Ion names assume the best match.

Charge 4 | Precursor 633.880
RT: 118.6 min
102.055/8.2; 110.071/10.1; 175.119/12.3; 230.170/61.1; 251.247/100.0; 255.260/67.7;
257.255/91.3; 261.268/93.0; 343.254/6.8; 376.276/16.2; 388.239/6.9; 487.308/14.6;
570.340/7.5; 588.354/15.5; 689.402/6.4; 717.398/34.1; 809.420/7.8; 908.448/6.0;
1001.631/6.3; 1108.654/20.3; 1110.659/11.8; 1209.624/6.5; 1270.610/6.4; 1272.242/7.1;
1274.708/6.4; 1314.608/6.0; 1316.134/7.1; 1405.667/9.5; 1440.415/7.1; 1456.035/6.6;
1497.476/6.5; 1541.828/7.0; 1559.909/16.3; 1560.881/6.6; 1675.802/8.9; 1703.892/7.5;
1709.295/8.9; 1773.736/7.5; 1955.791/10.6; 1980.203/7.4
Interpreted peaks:
- 175.119: y1
- 1001.631: y6
- 388.239: b2
- 487.308: b3
- 588.354: b4
- 717.398: b5
- 570.340: b4-H2O
- 689.402: a5
- 102.055: immonium E
- 230.170: whole tag
First choice: (tmt)-GTVTEVSAAEK(tmt)LENIK(tmt)R
Estimated confidence: 90%
Formula: C102[13C]12H197N26[15N]3O34
Calculated monoisotopic mass: 2531.4891 Da
Share of listed intensity explained: 23%
Order not shown by the fragments: G1-T2, V6-K11, L12-K16

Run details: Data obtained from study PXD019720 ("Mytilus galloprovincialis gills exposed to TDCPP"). The sample was obtained from Mytilus galloprovincialis. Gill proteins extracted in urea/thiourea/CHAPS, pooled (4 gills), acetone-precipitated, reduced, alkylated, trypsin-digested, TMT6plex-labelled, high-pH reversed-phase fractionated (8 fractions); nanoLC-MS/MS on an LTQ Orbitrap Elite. The sample: run type: fraction series; material: gills; mixed conditions: control, solvent control (acetone) and TDCPP 10 µg/L at 7 and 28 days; extract: high pH reversed-phase peptide fraction; fraction: fraction 6. The proteins had been digested by trypsin. The mass spectrometer was LTQ Orbitrap Elite.